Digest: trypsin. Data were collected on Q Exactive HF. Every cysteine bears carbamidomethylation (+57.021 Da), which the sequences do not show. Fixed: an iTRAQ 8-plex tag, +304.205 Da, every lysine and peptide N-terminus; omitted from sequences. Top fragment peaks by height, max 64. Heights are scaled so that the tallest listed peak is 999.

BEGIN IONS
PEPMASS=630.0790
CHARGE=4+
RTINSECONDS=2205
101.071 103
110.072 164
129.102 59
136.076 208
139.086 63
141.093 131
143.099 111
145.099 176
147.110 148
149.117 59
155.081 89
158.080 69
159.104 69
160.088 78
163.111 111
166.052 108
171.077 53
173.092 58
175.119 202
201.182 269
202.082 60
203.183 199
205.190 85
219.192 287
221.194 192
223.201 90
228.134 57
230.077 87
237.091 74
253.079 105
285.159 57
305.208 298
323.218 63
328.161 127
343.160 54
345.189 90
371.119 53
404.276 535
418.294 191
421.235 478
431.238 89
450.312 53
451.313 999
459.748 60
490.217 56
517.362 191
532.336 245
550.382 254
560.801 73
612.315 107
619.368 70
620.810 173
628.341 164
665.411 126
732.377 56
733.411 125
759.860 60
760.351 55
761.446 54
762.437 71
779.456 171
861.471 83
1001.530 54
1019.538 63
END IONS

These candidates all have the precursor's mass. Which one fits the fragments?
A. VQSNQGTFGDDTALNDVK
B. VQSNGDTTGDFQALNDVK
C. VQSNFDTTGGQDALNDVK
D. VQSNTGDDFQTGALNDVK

Chosen: A (VQSNQGTFGDDTALNDVK). b and y ions matched: 10 for A, 8 for B, 8 for C and 8 for D.

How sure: 0.99
Fragment assignments:
Imm-Q 101.071
internal LND 343.160
b1 404.276
y1 451.313
b2 532.336
y2 550.382
b3 619.368
y3 665.411
b4 733.411
y4-H2O 761.446
y4 779.456
b5 861.471
b7-H2O 1001.530
b7 1019.538